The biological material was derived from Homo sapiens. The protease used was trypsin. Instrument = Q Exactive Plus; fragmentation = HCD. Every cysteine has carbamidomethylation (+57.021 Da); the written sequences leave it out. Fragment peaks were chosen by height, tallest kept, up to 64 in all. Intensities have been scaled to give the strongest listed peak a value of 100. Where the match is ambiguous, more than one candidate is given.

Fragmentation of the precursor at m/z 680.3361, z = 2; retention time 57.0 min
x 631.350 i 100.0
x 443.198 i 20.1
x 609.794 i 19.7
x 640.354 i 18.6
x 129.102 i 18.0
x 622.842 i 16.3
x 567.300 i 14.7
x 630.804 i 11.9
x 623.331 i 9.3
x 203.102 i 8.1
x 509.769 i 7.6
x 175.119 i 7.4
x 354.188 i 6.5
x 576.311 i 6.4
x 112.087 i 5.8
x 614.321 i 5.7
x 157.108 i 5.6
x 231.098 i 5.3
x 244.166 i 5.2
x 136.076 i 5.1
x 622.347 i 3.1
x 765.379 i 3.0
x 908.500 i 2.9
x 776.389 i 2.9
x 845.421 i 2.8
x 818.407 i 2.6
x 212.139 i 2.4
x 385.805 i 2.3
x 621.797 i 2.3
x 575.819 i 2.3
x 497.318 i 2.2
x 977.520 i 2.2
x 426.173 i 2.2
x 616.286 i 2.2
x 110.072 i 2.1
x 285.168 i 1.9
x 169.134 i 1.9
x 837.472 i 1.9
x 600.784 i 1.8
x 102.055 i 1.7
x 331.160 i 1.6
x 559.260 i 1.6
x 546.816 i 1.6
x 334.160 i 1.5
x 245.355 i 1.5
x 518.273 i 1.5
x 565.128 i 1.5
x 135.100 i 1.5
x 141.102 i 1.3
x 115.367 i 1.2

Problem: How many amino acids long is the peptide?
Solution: Peptide length = 11 residues.

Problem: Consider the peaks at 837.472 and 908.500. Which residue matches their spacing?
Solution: The step is 71.028; alanine (A) has residue mass 71.037 and matches it.

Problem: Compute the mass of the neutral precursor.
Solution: By the relation M = (m/z − 1.00728) × 2, M is 1358.658 Da.

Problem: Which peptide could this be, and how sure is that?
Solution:
1) RQS(+79.97)AGPWPRPK (confidence 0.99)

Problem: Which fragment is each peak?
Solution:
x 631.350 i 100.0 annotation precursor-H3PO4²⁺
x 443.198 i 20.1 annotation ?
x 609.794 i 19.7 annotation ?
x 640.354 i 18.6 annotation ?
x 129.102 i 18.0 annotation y1-H2O
x 622.842 i 16.3 annotation ?
x 567.300 i 14.7 annotation ?
x 630.804 i 11.9 annotation ?
x 623.331 i 9.3 annotation ?
x 203.102 i 8.1 annotation ?
x 509.769 i 7.6 annotation b9-H3PO4²⁺
x 175.119 i 7.4 annotation ?
x 354.188 i 6.5 annotation b3-H3PO4
x 576.311 i 6.4 annotation ?
x 112.087 i 5.8 annotation imm. R-NH3
x 614.321 i 5.7 annotation ?
x 157.108 i 5.6 annotation ?
x 231.098 i 5.3 annotation ?
x 244.166 i 5.2 annotation y2
x 136.076 i 5.1 annotation ?
x 622.347 i 3.1 annotation ?
x 765.379 i 3.0 annotation b7-H3PO4
x 908.500 i 2.9 annotation y8
x 776.389 i 2.9 annotation ?
x 845.421 i 2.8 annotation ?
x 818.407 i 2.6 annotation ?
x 212.139 i 2.4 annotation ?
x 385.805 i 2.3 annotation ?
x 621.797 i 2.3 annotation ?
x 575.819 i 2.3 annotation ?
x 497.318 i 2.2 annotation y4
x 977.520 i 2.2 annotation y9-H3PO4
x 426.173 i 2.2 annotation ?
x 616.286 i 2.2 annotation ?
x 110.072 i 2.1 annotation ?
x 285.168 i 1.9 annotation b2
x 169.134 i 1.9 annotation ?
x 837.472 i 1.9 annotation y7
x 600.784 i 1.8 annotation ?
x 102.055 i 1.7 annotation ?
x 331.160 i 1.6 annotation ?
x 559.260 i 1.6 annotation ?
x 546.816 i 1.6 annotation ?
x 334.160 i 1.5 annotation ?
x 245.355 i 1.5 annotation ?
x 518.273 i 1.5 annotation ?
x 565.128 i 1.5 annotation ?
x 135.100 i 1.5 annotation ?
x 141.102 i 1.3 annotation ?
x 115.367 i 1.2 annotation ?

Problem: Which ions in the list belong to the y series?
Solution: y2, y4, y7 and y8.

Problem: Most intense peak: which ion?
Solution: Ion precursor-H3PO4²⁺ is the peak at m/z 631.350: the whole peptide after loss of phosphoric acid.

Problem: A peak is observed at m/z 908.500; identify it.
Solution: What appears at m/z 908.500 is y8, namely the last 8 residues (AGPWPRPK), charge 1+.